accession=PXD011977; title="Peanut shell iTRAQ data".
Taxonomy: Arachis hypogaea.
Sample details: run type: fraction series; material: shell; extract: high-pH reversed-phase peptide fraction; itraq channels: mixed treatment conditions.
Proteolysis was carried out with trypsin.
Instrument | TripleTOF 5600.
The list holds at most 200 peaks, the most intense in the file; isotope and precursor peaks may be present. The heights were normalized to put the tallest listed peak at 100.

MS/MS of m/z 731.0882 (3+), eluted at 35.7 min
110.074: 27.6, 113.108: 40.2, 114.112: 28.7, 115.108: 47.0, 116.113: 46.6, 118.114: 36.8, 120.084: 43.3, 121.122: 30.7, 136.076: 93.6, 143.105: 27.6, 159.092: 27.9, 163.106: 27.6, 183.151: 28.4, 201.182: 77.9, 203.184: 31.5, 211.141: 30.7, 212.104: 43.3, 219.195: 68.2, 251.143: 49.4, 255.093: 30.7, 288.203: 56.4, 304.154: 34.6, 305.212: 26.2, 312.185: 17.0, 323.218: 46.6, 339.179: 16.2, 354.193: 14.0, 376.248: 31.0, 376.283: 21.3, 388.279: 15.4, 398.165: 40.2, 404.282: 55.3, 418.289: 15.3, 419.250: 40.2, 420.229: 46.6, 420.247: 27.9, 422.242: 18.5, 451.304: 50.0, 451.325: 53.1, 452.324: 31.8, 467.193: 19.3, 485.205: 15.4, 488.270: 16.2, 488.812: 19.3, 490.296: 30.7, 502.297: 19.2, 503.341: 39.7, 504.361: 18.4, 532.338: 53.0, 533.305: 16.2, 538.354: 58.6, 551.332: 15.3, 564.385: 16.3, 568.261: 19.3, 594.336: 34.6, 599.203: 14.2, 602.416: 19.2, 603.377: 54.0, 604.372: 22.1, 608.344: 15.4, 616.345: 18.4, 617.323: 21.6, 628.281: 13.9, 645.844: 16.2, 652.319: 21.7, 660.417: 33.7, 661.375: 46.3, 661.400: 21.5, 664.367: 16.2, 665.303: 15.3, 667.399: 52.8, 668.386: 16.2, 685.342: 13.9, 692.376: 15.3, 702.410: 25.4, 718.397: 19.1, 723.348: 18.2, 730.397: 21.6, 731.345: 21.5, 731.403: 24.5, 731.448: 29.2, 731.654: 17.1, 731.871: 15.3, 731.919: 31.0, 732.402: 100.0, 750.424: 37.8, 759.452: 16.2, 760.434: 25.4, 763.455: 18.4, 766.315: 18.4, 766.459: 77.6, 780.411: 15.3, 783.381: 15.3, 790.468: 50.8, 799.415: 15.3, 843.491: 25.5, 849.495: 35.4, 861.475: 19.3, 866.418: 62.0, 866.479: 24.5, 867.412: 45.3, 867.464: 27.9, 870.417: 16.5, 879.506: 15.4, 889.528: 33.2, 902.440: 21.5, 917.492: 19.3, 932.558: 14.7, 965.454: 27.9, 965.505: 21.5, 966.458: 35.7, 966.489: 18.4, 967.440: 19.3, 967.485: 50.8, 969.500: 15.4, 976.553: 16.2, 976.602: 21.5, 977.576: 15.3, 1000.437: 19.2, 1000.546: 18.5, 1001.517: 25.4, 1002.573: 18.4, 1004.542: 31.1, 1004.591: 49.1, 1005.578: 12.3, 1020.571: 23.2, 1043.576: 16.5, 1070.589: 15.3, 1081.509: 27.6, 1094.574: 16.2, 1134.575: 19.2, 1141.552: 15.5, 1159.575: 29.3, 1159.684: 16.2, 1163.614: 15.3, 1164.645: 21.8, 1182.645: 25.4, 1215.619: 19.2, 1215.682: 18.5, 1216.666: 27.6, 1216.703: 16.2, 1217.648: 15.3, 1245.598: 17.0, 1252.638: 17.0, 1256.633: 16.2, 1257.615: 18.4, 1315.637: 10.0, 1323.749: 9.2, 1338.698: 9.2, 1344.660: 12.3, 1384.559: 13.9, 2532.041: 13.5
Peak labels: y1 +K(+304.21) (451.325), y2 +S (538.354), y3 +E (667.399), y4 +V (766.459), y6 +PL (976.602), y6(2+) (488.812), b1 +(+304.21)-V (404.282), b2 +V (503.341), b3 +V (602.416), b5 +GM (790.468), b7 +VD (1004.591), b9 +PN (1215.682), a1 (376.283), cleaved tag (305.212), reporter ion (113.108), reporter ion (114.112), reporter ion (115.108), reporter ion (116.113), reporter ion (118.114), reporter ion (121.122), y1 13C (452.324)
Peptide matches: {"(+304.21)-VVVGMVDPNPLVESK(+304.21)": 0.99}
Elemental formula: C84[13C]14H167N23[15N]2O28S | Theoretical neutral mass: 2190.2543 Da | Error: -5.3 ppm | Share of listed intensity explained: 20% | Bonds covered: 10 of 14 | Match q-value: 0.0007 | Observed mass: 2190.243 Da | Order taken from the database: G4-M5, V6-D7, P8-N9, P10-L11